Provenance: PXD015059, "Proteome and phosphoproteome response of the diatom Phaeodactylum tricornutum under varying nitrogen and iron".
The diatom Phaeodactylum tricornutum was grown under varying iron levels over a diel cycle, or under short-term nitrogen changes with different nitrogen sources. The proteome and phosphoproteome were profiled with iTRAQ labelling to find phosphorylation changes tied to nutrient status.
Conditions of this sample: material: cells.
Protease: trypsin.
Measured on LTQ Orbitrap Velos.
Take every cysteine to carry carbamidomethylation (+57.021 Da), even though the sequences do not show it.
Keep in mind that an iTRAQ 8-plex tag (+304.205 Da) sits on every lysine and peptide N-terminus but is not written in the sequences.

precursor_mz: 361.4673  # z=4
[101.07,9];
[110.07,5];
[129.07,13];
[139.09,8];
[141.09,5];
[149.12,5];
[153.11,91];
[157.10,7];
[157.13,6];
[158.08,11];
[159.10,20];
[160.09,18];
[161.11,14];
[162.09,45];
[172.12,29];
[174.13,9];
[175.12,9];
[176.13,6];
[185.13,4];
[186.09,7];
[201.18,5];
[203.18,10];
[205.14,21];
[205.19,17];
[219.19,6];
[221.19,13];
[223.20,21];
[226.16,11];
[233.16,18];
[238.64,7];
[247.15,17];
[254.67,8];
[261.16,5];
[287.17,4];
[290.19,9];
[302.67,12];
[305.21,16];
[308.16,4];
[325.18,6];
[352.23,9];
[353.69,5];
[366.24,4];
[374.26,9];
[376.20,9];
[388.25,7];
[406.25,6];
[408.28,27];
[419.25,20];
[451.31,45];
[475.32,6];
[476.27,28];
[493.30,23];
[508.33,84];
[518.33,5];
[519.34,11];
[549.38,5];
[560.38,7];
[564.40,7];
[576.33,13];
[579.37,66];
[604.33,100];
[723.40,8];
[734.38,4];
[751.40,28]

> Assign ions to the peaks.
604.33 is b4+, 508.33 is y2+, 579.37 is y3+, 451.31 is y1+, 476.27 is b3+, 751.40 is b5+, 419.25 is b2+, 305.21 is whole tag, 576.33 is a4+, 226.16 is y1++, 101.07 is imm(Q), 290.19 is y3++, 254.67 is y2++, 723.40 is a5+, 734.38 is b5-NH3+

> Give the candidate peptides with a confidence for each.
GGGQFIAGK (near certain)

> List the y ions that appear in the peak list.
y1, y2 and y3.